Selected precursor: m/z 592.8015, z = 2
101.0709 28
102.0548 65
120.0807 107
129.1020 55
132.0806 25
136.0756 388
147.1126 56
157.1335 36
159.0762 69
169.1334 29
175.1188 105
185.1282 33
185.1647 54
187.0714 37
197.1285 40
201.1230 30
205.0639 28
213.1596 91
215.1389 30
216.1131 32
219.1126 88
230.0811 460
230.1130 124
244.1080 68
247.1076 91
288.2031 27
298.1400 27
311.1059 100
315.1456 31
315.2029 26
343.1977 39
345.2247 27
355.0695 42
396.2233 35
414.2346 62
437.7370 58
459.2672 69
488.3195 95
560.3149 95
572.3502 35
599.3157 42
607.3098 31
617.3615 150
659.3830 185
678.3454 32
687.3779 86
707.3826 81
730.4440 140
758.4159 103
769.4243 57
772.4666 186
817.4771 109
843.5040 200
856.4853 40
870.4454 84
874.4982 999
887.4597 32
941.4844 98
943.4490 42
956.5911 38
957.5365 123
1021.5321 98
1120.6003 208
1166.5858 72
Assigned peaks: y8+ (874.4982); imm Y (136.0756); y5+ (617.3615); y6+ (730.4440); y9-CH4SO+ (957.5365); y7+ (817.4771); y1+ (175.1188); b2+ (311.1059); y9+ (1021.5321); y4+ (488.3195); b2-CH4SO+ (247.1076); imm E (102.0548); y8-H2O+ (856.4853); y2+ (288.2031)
Potential peptides:
1. YM[+15.9949]GSIESLIR, probability 0.99
Mods: oxidation on M2 | Calculated monoisotopic mass: 1183.5907 Da | Bond coverage: 8 of 9 | Measured neutral mass: 1183.588 Da | Residues whose order the peaks leave open: S7-L8

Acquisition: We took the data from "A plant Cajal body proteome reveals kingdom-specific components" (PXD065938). The origin of the sample is Nicotiana benthamiana. Sample conditions: material: leaf nuclear fractions and isolated Cajal bodies; extract: fluorescence-activated sorted nuclei and particles, crosslink reversed; method: label-free, Orbitrap Exploris 480, top20 HCD; pooled peak list. Digest: trypsin. Peaks come from MaxQuant's processed lists, in which most multiply charged fragments are given as 1+.